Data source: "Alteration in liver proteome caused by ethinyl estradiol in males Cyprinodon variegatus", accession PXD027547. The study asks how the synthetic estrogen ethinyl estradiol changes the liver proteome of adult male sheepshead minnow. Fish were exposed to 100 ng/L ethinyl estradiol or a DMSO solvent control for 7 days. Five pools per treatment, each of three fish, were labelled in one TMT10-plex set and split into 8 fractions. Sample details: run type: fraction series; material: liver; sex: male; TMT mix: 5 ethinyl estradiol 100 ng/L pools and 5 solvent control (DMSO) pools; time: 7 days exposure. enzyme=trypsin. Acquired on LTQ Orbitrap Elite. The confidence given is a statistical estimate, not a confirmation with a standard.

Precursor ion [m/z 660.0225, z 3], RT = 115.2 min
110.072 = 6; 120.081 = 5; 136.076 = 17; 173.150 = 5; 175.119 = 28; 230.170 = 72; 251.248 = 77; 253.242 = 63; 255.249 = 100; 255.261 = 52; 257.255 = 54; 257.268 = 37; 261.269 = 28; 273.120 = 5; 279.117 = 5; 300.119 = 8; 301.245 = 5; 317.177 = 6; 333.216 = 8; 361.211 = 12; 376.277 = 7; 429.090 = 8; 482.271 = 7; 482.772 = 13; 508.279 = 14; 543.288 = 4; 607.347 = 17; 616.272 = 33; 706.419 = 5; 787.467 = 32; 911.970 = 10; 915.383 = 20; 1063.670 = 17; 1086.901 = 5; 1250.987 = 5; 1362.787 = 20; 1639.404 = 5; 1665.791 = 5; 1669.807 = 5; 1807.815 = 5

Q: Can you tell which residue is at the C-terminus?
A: That is arginine (R).

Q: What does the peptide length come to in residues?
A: 12 residues.

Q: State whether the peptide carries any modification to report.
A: Yes (a TMT 6/10/11-plex tag on the N-terminus and a TMT 6/10/11-plex tag on K5).

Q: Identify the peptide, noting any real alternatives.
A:
1. (tmt)-MFVVK(tmt)PSDYYDR - 0.99

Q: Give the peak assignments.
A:
175.119 → y1
616.272 → y4
915.383 → y7
361.211 → b1
508.279 → b2
607.347 → b3
706.419 → b4
1063.670 → b5
1362.787 → b8
273.120 → y2-NH3
333.216 → a1
300.119 → internal-PSD
120.081 → Imm-F
136.076 → Imm-Y
230.170 → tag ion

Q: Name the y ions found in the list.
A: y1, y4 and y7.

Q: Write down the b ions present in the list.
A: b1, b2, b3, b4, b5 and b8.

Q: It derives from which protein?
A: NADH dehydrogenase [ubiquinone] 1 beta subcomplex subunit 5, mitochondrial (A0A3Q2CLE3), residues 50 to 61.

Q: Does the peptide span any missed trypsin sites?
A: None were missed.